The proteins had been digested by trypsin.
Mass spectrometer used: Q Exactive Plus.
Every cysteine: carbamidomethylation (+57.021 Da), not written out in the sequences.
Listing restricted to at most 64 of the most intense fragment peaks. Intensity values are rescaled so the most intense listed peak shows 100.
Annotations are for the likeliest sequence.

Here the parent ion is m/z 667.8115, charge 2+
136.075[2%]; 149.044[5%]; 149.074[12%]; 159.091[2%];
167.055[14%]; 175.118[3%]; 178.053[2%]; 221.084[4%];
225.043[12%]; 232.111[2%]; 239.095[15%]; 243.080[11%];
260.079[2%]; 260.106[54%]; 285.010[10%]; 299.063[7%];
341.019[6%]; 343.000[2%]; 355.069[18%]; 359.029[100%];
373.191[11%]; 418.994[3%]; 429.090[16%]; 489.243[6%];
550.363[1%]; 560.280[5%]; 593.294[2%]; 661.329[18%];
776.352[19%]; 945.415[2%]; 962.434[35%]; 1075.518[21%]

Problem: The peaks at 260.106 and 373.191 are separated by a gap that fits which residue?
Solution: The residue mass of leucine or isoleucine (L/I) is 113.084, which matches the gap of 113.085.

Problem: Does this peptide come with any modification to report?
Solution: Negative.

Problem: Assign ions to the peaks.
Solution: imm. W (159.091); y1 (175.118); a2 (232.111); b2-17 (243.080); b2 (260.106); b3 (373.191); y4 (489.243); y5 (560.280); y6 (661.329); y7 (776.352); y8-17 (945.415); y8 (962.434); y9 (1075.518)

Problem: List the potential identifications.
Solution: MQIWDTAGQER [confident]

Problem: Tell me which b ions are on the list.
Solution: b2 and b3.